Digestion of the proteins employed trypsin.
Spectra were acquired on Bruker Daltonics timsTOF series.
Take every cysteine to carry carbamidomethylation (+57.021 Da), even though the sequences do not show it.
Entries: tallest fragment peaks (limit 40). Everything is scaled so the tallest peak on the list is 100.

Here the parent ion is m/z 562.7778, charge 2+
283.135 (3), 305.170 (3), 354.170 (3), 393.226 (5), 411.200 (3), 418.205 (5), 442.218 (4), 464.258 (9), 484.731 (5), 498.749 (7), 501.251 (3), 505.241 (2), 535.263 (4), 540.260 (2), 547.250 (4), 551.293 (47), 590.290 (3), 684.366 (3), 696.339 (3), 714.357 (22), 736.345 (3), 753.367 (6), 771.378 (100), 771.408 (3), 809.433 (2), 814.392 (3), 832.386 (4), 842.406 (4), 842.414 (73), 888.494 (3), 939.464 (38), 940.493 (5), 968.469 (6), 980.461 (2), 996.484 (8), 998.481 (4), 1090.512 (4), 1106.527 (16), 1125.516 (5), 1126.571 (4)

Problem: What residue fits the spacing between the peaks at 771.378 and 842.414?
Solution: Subtraction gives 71.036, which matches the residue mass of alanine (A) (71.037).

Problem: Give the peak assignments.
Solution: {"393.23": "y3 +AFR", "464.26": "y4 +A", "551.29": "y5 +S", "714.36": "y6 +Y", "771.38": "y7 +G", "842.41": "y8 +A", "939.46": "y9 +P", "996.48": "y10 +G", "498.75": "y10++", "283.14": "b4", "411.20": "b6 +AG", "696.34": "y6-H2O", "753.37": "y7-H2O", "547.25": "int. PAGYSA"}

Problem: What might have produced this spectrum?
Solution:
- GAGPAGYSAAFR - confident